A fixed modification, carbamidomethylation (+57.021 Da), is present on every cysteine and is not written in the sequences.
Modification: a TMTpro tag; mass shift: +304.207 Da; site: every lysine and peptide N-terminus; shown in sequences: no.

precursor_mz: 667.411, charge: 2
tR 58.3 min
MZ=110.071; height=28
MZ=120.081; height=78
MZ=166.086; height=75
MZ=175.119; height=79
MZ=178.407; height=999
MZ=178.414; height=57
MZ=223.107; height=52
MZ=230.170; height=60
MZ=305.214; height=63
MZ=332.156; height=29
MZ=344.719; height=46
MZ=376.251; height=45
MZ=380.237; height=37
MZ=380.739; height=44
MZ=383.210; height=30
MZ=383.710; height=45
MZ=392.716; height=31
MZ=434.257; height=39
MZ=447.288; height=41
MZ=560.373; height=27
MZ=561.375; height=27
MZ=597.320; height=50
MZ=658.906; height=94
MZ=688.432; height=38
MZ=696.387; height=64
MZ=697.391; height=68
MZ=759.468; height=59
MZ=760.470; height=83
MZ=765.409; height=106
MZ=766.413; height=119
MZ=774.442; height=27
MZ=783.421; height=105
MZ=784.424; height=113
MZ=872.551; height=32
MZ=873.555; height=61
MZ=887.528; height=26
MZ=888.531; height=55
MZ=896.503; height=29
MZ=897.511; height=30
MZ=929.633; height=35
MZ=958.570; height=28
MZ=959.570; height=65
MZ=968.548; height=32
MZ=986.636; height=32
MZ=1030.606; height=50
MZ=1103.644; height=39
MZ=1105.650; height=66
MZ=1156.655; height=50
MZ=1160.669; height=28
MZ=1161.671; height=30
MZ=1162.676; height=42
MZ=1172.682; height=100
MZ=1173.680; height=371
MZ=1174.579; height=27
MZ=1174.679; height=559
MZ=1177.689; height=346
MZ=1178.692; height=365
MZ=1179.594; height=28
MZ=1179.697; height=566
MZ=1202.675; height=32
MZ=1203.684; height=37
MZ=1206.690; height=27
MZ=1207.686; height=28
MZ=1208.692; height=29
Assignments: y1 175.119 | cleaved tag 305.214 | y3-NH3 332.156 | b1 376.251 | b2 447.288 | b3 560.373 | b4 688.432 | b5 759.468 | y7 774.442 | b6 872.551 | y8 887.528 | y9 958.570
Likeliest peptide: AAIQALLSSR
Confidence: 0.90
Theoretical neutral mass: 1332.8050 Da
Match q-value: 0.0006
Protein match: NADPH:adrenodoxin oxidoreductase, mitochondrial (FDXR, P22570)
Position in protein: 439-448
Organism: Homo sapiens
Precursor neutral mass: 1332.807 Da
Stretches of unproven order: L7-S9

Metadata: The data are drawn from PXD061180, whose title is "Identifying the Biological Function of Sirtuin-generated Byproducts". The material is from Homo sapiens. The sample: strain: HCT116; material: cell lysate; extract: soluble fraction after 48-58 °C heat gradient; multiplexed treatments: water control, O-acetyl-ADP-ribose, ADP-ribose, nicotinamide, NAD, AMP (1 mM each). Proteins were subjected to digestion with trypsin. Spectra were acquired by HCD fragmentation; the instrument was Orbitrap Fusion Lumos.